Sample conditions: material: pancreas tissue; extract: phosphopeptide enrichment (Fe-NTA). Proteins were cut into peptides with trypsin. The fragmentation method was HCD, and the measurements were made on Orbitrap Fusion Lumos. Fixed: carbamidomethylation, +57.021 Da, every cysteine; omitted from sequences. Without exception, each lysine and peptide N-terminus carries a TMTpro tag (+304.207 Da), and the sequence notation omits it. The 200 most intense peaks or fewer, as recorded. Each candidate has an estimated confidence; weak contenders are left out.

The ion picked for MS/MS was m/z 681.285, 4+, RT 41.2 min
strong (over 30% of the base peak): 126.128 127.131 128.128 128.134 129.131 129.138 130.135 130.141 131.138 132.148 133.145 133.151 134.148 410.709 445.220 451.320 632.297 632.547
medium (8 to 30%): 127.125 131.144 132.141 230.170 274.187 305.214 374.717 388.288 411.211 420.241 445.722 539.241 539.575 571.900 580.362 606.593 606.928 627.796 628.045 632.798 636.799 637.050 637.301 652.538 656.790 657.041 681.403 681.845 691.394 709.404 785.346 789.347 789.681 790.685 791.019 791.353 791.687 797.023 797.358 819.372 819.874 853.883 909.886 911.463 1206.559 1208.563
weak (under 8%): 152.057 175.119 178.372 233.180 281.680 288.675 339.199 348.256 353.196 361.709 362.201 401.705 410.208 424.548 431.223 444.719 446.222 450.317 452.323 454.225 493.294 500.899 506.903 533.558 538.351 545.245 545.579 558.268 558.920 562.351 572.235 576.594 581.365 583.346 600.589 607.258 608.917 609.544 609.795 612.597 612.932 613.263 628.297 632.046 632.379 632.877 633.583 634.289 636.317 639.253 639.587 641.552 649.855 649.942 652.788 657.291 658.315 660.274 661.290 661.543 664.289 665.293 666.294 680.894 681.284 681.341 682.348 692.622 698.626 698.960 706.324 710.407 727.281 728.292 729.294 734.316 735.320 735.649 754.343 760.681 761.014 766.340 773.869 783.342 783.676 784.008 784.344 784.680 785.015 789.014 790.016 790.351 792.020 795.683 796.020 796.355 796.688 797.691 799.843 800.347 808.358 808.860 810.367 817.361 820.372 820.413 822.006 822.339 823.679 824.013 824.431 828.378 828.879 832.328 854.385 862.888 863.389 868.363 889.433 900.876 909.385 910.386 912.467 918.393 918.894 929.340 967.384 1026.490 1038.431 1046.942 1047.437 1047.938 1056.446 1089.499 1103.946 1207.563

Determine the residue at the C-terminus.
K, lysine.

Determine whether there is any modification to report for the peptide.
Yes, the peptide carries phosphorylation on S5 and phosphorylation on S10.

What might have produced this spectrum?
DREDS(ph)PERCS(ph)DSDEEK (probable, 95%)

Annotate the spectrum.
{"451.320": "y1 +K", "580.362": "y2 +E", "709.404": "y3 +E", "824.431": "y4 +D", "911.463": "y5 +S", "1026.490": "y6 +D", "868.363": "y11++", "420.241": "b1 +D", "288.675": "b2++ +R", "353.196": "b3++ +E", "820.413": "b4 +D", "410.709": "b4++", "562.351": "y2-H2O", "281.680": "y2-H2O++", "691.394": "y3-H2O", "706.324": "y9-H3PO4++", "819.372": "y11-H3PO4++", "401.705": "b4-H2O++", "889.433": "b5-H3PO4", "445.220": "b5-H3PO4++", "558.268": "b7-H3PO4++", "636.317": "b8-H3PO4++", "656.790": "p-H3PO4++++", "681.284": "p++++", "305.214": "tag ion", "126.128": "reporter ion", "127.125": "reporter ion", "127.131": "reporter ion", "128.128": "reporter ion", "128.134": "reporter ion", "129.131": "reporter ion", "129.138": "reporter ion", "130.135": "reporter ion", "130.141": "reporter ion", "131.138": "reporter ion", "131.144": "reporter ion", "132.141": "reporter ion", "132.148": "reporter ion", "133.145": "reporter ion", "133.151": "reporter ion", "134.148": "reporter ion", "411.211": "b4++ isotope", "445.722": "b5-H3PO4++ isotope", "446.222": "b5-H3PO4++ 2nd isotope", "452.323": "y1 isotope", "581.365": "y2 isotope", "657.041": "p-H3PO4++++ isotope", "657.291": "p-H3PO4++++ 2nd isotope", "710.407": "y3 isotope", "819.874": "y11-H3PO4++ isotope", "820.372": "y11-H3PO4++ 2nd isotope", "912.467": "y5 isotope"}

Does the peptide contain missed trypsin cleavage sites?
It contains 2, located after R2 and R8.

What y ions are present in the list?
y1, y2, y3, y4, y5, y6 and y11.